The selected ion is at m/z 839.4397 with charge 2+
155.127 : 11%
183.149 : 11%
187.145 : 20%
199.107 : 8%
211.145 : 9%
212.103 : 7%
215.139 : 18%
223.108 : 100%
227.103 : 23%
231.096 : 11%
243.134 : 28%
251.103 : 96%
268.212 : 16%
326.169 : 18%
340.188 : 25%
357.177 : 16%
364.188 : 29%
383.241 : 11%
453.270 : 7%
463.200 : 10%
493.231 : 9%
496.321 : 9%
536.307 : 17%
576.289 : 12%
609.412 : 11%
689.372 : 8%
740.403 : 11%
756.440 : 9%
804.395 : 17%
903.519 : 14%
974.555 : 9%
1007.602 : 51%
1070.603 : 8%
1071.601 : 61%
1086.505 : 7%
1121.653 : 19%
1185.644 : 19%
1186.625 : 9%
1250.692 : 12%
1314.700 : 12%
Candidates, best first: {"SYLENPAFM(ox)LLDLK(+8)": "confident, 99%"}
PTMs: oxidation on M9 and a heavy SILAC label on K14; Chemical formula: C71[13C]6H120N14[15N]2O23S; Calculated monoisotopic mass: 1676.8575 Da; Precursor mass error: +4.4 ppm; Bond coverage: 12 of 13; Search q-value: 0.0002; From protein: Lipoamide acyltransferase component of branched-chain alpha-keto acid dehydrogenase complex, mitochondrial (DBT, P11182); Residues: 469-482; Organism: Homo sapiens; Observed mass: 1676.865 Da; Residues whose order the peaks leave open: S1-Y2
Ion assignments:
155.127 : 11% = y1
183.149 : 11% = unknown
187.145 : 20% = unknown
199.107 : 8% = unknown
211.145 : 9% = unknown
212.103 : 7% = int NP
215.139 : 18% = int LE-CO
223.108 : 100% = a2
227.103 : 23% = unknown
231.096 : 11% = unknown
243.134 : 28% = int LE
251.103 : 96% = b2
268.212 : 16% = y2
326.169 : 18% = unknown
340.188 : 25% = unknown
357.177 : 16% = int LEN
364.188 : 29% = b3
383.241 : 11% = y3
453.270 : 7% = unknown
463.200 : 10% = int PAFM(ox)
493.231 : 9% = b4
496.321 : 9% = y4
536.307 : 17% = y9^2
576.289 : 12% = int PAFM(ox)L
609.412 : 11% = y5
689.372 : 8% = int PAFM(ox)LL
740.403 : 11% = unknown
756.440 : 9% = y6
804.395 : 17% = unknown
903.519 : 14% = y7
974.555 : 9% = y8
1007.602 : 51% = y9-CH4SO
1070.603 : 8% = unknown
1071.601 : 61% = y9
1086.505 : 7% = unknown
1121.653 : 19% = y10-CH4SO
1185.644 : 19% = y10
1186.625 : 9% = unknown
1250.692 : 12% = y11-CH4SO
1314.700 : 12% = y11

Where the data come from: The sample material stems from Homo sapiens. Conditions of this sample: strain: HAP1; material: cells; dose: 5 µM; time: 4 hours; extract: diGly (ubiquitin remnant) peptide enrichment. The protein sample was treated with trypsin for digestion. The spectra come from Q Exactive Plus, and fragmentation was by HCD.